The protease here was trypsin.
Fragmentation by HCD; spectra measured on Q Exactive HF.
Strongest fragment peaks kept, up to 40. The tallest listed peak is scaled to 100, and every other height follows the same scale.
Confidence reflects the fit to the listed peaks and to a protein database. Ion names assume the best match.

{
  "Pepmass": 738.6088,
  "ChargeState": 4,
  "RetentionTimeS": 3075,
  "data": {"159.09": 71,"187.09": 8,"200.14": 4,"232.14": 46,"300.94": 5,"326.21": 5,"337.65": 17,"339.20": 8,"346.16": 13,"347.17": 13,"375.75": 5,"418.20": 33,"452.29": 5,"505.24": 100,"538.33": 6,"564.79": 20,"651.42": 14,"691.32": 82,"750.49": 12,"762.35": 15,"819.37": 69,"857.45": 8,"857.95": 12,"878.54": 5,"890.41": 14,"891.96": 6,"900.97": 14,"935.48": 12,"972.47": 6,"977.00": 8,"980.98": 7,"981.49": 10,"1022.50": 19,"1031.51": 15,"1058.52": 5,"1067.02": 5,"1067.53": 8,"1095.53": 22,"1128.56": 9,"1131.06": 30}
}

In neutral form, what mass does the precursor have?
From (m/z − 1.00728) × 4 we get 2950.406 Da.

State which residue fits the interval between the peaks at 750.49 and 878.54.
The difference is 128.05, which corresponds to glutamine (Q), residue mass 128.06.

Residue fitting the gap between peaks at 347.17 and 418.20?
For a gap of 71.03, the match is alanine (A), with residue mass 71.04.

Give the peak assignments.
232.14 = y2 +GR; 347.17 = y3 +D; 418.20 = y4 +A; 505.24 = y5 +S; 691.32 = y6 +W; 346.16 = y6++; 762.35 = y7 +A; 819.37 = y8 +G; 890.41 = y9 +A; 200.14 = b2 +KA; 538.33 = b5 +PLQ; 651.42 = b6 +L; 326.21 = b6++; 750.49 = b7 +V; 375.75 = b7++; 878.54 = b8 +Q; 857.45 = b15++; 900.97 = b16++ +S; 980.98 = b17++ +C(+57.02); 1031.51 = b18++ +T; 1067.02 = b19++ +A; 1095.53 = b20++ +G; 1131.06 = b21++ +A; 337.65 = y6-NH3++; 891.96 = b16-H2O++; 972.47 = b17-NH3++; 1022.50 = b18-H2O++; 1058.52 = b19-NH3++; 339.20 = int. PLQ; 452.29 = int. PLQL; 159.09 = immonium W; 857.95 = b15++ M+1; 981.49 = b17++ M+1; 1067.53 = b19++ M+1

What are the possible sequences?
KAPLQLVQSYFAHTESC(+57.02)TAGAWSADGR (confidence 0.99)

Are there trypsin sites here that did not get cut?
1 missed: after K1.

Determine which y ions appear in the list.
y2, y3, y4, y5, y6, y7, y8 and y9.

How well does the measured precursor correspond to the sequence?
From the calculated m/z, 738.6081, an error of +1.0 ppm follows.

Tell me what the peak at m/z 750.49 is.
m/z 750.49 corresponds to b7, i.e. the first 7 residues (KAPLQLV), charge 1+.